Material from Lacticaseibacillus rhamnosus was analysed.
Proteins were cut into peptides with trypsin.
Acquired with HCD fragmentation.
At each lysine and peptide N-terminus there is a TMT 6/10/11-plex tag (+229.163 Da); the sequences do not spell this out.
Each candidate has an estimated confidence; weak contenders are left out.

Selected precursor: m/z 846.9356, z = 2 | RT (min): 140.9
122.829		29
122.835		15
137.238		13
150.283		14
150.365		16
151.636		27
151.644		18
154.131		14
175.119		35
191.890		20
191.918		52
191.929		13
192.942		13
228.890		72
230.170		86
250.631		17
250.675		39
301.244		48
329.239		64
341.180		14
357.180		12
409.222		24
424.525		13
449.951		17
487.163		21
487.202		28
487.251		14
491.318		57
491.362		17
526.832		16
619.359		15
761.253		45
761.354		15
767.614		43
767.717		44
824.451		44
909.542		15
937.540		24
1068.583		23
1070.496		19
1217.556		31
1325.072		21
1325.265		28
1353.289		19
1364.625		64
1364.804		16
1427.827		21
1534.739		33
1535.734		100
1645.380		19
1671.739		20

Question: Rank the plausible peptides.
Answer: VFFSNIMSEAYR - 99%

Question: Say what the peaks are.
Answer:
m/z 175.12: y1
m/z 230.17: whole tag
m/z 301.24: a1
m/z 329.24: b1
m/z 409.22: y3
m/z 824.45: b5
m/z 909.54: a6
m/z 937.54: b6
m/z 1068.58: b7
m/z 1070.50: y9
m/z 1217.56: y10
m/z 1364.63: y11

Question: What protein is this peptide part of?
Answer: N-acetyltransferase domain-containing protein (LRLFYP97_00786, A0A6N2XZG8), residues 161 to 172 (shared; other genes: 2).

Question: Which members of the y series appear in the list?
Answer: y1, y3, y9, y10 and y11.

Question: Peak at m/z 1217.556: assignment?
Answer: The ion at m/z 1217.556 is y10, corresponding to the last 10 residues (FSNIMSEAYR), charge 1+.